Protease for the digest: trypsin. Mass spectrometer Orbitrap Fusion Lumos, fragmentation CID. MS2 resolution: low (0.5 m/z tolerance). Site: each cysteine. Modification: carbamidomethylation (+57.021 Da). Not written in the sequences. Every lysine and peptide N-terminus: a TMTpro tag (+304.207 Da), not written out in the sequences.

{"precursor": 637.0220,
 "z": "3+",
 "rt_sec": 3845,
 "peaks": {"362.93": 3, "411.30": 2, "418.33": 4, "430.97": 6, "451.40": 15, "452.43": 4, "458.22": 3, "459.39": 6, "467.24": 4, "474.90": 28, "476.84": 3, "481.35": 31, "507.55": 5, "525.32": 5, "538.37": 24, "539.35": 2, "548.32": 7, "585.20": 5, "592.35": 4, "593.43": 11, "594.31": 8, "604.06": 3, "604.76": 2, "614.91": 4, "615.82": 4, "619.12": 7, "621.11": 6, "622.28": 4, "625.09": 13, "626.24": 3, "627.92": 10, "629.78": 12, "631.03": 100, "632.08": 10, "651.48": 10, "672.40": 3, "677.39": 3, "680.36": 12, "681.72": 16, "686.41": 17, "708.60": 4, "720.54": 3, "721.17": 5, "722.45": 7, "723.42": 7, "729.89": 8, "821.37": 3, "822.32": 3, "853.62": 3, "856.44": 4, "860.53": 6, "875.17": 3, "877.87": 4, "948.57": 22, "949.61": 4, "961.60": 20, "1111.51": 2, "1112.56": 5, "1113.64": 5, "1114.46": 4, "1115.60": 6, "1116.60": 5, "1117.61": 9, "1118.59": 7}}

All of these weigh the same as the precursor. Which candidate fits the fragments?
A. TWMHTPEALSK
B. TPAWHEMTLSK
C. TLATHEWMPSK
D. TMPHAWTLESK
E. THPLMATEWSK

A, peptide TWMHTPEALSK.

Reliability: 99%
Explained peaks: 451.40 y1; 452.43 y1 13C; 474.90 y6++; 481.35 b5++; 525.32 y7++; 538.37 y2; 539.35 y2 13C; 592.35 b2; 629.78 b8++; 631.03 p-H2O+++; 651.48 y3; 686.41 b9++; 722.45 y4; 729.89 b10++; 860.53 b4; 948.57 y6; 949.61 y6 13C; 961.60 b5